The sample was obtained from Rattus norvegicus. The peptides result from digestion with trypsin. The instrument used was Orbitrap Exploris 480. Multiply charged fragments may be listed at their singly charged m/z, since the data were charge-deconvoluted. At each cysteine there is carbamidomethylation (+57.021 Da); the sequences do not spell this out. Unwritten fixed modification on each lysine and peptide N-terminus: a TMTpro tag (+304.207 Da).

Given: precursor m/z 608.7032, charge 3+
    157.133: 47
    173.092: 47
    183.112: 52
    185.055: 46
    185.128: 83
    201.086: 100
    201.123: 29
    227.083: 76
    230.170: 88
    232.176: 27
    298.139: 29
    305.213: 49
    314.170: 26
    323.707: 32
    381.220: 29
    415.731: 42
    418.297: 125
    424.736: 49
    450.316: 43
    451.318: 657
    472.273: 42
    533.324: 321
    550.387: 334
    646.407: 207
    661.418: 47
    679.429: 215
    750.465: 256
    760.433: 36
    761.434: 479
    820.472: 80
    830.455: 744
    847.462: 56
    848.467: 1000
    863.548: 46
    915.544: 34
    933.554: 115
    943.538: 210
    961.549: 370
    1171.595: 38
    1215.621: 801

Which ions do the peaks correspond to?
157.133 (internal IA-CO), 173.092 (internal AE-CO), 183.112 (internal SI-H2O), 185.128 (internal IA), 201.086 (internal AE), 201.123 (internal SI), 305.213 (intact tag), 314.170 (internal IAE), 418.297 (b_1), 451.318 (y_1), 533.324 (b_2), 550.387 (y_2), 646.407 (b_3), 661.418 (y_3-H2O), 679.429 (y_3), 750.465 (y_4), 761.434 (b_4), 820.472 (a_5), 830.455 (b_5-H2O), 848.467 (b_5), 863.548 (y_5), 933.554 (a_6), 943.538 (b_6-H2O), 961.549 (b_6)

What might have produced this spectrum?
LDLDSIIAEVK [99%]

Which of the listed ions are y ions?
y1, y2, y3, y4 and y5.

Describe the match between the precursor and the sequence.
Since the calculated m/z is 608.7040, the error works out to -1.3 ppm.

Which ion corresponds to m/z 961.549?
m/z 961.549 is assigned as b_6, that is, the first 6 residues (LDLDSI), charge 1+.

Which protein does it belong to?
Keratin, type II cytoskeletal 75 (Krt75, Q6IG05), residues 305 to 315 (other genes whose proteins hold it: 16).